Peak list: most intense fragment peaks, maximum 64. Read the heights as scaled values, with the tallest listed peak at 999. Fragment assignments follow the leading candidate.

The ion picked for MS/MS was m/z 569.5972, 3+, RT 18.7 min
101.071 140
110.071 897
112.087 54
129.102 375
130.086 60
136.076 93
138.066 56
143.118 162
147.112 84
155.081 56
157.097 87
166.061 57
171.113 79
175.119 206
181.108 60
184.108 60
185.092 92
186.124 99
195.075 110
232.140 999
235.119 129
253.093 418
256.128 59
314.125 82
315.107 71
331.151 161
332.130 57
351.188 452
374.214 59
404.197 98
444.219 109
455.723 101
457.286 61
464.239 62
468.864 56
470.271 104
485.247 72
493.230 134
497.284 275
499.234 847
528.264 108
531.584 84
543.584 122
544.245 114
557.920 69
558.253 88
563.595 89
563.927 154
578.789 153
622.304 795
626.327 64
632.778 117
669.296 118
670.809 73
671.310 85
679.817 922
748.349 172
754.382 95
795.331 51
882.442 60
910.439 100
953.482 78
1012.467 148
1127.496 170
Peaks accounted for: H immonium 110.07; R-NH3 immonium 112.09; y1 175.12; a2 184.11; b2-NH3 195.08; y2 232.14; internal PH 235.12; internal HD 253.09; b3-H2O 331.15; y6 2+ 351.19; y4 444.22; y8-NH3 2+ 455.72; y8 2+ 464.24; y14 3+ 499.23; y10 2+ 528.26; y15 3+ 531.58; parent-H2O 3+ 563.60; parent-NH3 3+ 563.93; y11 2+ 578.79; y12 2+ 622.30; y13-H2O 2+ 670.81; y13-NH3 2+ 671.31; y13 2+ 679.82; y14 2+ 748.35; y8-NH3 910.44
Interpretation: NPHDSTGAPETRPDGR
Match confidence: 90%
Next best: nothing close
Mods: none; Formula: C68H107N25O27; Calculated monoisotopic mass: 1705.7768 Da; Error: -4.1 ppm; Bonds covered: 11 of 15; Source protein: Succinate dehydrogenase assembly factor 1, mitochondrial (SDHAF1, A6NFY7); Residues: 100-115; Taxon: Homo sapiens; Precursor neutral mass: 1705.770 Da; Stretches of unproven order: G7-A8, P9-E10, T11-R12, P13-D14

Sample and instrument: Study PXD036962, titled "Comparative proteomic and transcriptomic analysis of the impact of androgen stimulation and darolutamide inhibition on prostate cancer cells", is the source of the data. The sample was obtained from Homo sapiens. Sample conditions: strain: VCaP; material: prostate cancer cell line. Protease for the digest: trypsin. Fragment spectra were generated by HCD and measured on Q Exactive Plus.